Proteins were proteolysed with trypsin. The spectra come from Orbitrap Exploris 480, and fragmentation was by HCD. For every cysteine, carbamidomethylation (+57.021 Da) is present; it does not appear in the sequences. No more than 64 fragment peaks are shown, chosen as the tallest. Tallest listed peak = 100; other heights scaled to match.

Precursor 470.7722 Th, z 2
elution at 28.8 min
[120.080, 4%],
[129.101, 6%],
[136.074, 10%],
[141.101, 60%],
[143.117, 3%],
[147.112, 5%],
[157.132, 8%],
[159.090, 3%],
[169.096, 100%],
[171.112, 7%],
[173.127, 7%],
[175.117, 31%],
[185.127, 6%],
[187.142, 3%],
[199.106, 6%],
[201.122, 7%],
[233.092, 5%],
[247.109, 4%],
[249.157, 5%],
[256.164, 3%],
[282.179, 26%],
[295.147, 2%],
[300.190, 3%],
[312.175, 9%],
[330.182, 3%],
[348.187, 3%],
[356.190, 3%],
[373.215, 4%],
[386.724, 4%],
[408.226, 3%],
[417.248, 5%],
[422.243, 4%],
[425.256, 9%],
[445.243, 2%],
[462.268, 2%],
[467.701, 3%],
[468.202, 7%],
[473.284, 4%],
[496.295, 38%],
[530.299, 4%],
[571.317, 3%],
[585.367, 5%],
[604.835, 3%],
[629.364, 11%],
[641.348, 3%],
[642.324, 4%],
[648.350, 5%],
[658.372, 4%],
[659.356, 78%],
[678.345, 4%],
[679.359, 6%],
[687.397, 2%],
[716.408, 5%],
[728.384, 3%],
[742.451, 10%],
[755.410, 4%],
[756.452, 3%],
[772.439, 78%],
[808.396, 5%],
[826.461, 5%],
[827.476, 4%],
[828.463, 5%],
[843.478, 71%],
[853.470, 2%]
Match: PALYALHR [confident, 99%]
Modifications: none | Chemical formula: C44H69N13O10 | Intensity explained: 76% | Backbone bonds with an ion: 7 of 7 | Termini: one end was not made by the enzyme
Interpreted peaks:
y_1: 175.117
y_2: 312.175
y_3: 425.256
y_4: 496.295
y_5: 659.356
y_5(2+): 330.182
y_6: 772.439
y_6(2+): 386.724
y_7: 843.478
y_7(2+): 422.243
b_2: 169.096
b_3: 282.179
b_4: 445.243
b_6: 629.364
y_2-17: 295.147
y_5-17: 642.324
y_6-17: 755.410
a_2: 141.101
a_4: 417.248
int AL-28: 157.132
int AL: 185.127
int ALY: 348.187
immonium Y: 136.074